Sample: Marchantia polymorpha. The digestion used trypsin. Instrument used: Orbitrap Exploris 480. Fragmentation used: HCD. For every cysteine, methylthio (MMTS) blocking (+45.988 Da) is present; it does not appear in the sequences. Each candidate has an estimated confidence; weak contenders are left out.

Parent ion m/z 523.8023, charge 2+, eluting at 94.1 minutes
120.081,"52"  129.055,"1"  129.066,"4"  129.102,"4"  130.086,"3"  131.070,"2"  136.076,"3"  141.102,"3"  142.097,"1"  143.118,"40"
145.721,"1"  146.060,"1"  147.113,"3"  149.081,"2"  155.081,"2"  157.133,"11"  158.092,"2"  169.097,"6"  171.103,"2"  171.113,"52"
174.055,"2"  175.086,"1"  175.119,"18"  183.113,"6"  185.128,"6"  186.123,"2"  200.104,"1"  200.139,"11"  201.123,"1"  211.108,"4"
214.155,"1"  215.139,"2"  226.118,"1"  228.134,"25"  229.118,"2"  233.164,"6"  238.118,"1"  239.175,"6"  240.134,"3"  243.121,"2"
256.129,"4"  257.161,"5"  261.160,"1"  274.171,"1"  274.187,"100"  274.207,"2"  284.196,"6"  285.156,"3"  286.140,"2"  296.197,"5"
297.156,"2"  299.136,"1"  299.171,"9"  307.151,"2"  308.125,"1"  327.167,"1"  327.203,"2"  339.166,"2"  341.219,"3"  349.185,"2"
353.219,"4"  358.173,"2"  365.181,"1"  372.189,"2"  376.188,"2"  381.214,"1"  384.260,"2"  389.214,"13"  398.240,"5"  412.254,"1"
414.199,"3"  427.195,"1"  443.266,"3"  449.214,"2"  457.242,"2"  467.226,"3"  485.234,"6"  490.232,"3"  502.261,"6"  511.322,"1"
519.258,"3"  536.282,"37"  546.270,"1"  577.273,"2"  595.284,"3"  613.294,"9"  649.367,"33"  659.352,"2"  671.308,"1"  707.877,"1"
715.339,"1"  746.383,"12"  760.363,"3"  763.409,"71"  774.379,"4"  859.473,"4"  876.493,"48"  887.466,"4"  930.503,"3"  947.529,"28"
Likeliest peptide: VALNIFDVR
Est. probability: 99%
Modifications: none | Molecular formula: C48H79N13O13 | Calculated monoisotopic mass: 1045.5920 Da | Bonds covered: 8 of 8 | Protein match: Eukaryotic translation initiation factor 3 subunit B (AXG93_2646s1190, A0A176W7B0) | Protein positions: 295-303
Peak assignments: 120.081 = F immonium | 143.118 = a(2) | 157.133 = AL-CO internal | 158.092 = y(1)-NH3 | 171.113 = b(2) | 175.119 = y(1) | 185.128 = AL internal | 200.139 = LN-CO internal | 228.134 = LN internal | 233.164 = IF-CO internal | 257.161 = y(2)-NH3 | 261.160 = IF internal | 274.187 = y(2) | 284.196 = b(3) | 299.171 = ALN internal | 341.219 = LNI internal | 372.189 = y(3)-NH3 | 376.188 = IFD internal | 381.214 = b(4)-NH3 | 389.214 = y(3) | 398.240 = b(4) | 412.254 = ALNI internal | 490.232 = NIFD internal | 511.322 = b(5) | 519.258 = y(4)-NH3 | 536.282 = y(4) | 649.367 = y(5) | 746.383 = y(6)-NH3 | 763.409 = y(6) | 859.473 = y(7)-NH3 | 876.493 = y(7) | 930.503 = y(8)-NH3 | 947.529 = y(8)